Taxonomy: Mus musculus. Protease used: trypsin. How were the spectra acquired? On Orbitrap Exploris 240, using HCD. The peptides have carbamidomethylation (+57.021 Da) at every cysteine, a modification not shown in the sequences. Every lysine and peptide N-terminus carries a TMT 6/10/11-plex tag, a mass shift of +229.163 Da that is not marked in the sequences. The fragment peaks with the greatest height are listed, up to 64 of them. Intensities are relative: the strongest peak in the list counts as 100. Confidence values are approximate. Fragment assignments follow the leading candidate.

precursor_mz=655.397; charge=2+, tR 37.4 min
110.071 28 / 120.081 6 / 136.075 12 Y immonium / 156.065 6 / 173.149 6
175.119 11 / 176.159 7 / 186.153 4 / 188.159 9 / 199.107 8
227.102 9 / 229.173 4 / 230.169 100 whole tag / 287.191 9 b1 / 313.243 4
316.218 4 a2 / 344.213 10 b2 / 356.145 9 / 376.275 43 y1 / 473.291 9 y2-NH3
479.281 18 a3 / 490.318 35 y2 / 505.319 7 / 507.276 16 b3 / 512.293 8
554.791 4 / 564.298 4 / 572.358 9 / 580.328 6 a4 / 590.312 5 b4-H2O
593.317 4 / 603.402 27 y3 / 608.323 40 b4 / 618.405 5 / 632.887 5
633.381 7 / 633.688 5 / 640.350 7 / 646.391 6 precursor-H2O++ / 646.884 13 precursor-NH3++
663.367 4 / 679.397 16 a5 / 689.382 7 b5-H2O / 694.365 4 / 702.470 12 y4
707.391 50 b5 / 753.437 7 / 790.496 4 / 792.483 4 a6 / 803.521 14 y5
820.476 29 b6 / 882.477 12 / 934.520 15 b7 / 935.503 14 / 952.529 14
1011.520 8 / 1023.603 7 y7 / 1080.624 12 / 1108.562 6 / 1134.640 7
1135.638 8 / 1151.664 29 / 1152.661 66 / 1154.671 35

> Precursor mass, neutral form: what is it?
1308.779 Da; that is (m/z − 1.00728) times 2.

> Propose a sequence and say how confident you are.
* GGYTVINK [99%]

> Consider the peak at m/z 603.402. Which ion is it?
The ion observed at m/z 603.402 is y3. It represents the last 3 residues (INK), charge 1+.

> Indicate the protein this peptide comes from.
Homogentisate 1,2-dioxygenase (Hgd, O09173), residues 241 to 248.

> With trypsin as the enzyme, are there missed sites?
None present.

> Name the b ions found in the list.
b1, b2, b3, b4, b5, b6 and b7.